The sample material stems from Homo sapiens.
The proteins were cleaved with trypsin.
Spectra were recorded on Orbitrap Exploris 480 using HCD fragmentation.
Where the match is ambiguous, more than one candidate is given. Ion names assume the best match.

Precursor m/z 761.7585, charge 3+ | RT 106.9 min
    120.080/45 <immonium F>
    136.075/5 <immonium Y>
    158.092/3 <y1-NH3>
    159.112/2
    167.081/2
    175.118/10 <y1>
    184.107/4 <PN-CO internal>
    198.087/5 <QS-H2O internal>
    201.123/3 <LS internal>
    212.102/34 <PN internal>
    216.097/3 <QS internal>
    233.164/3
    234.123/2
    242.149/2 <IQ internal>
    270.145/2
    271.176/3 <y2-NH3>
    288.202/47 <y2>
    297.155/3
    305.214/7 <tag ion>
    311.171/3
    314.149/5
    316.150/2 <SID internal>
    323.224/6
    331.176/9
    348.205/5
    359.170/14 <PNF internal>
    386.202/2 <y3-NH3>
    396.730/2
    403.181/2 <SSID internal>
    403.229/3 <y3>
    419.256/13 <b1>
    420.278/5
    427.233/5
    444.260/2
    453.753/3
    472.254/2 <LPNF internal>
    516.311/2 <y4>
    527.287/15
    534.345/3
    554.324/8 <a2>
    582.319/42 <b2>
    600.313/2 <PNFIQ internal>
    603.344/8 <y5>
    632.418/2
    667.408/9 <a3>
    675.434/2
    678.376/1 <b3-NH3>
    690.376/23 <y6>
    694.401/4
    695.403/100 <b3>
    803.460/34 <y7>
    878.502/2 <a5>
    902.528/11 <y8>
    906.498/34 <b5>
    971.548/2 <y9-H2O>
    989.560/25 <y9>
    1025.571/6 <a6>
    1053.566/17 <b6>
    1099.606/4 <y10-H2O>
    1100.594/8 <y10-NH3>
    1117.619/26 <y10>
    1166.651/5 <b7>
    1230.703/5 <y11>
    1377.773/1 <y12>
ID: [TMTpro]-NYLPNFIQSVLSSIDLR 99%
Modifications: a TMTpro tag on the N-terminus
Calculated monoisotopic mass: 2282.2595 Da
Backbone bonds with an ion: 15 of 16
Neutral mass: 2282.254 Da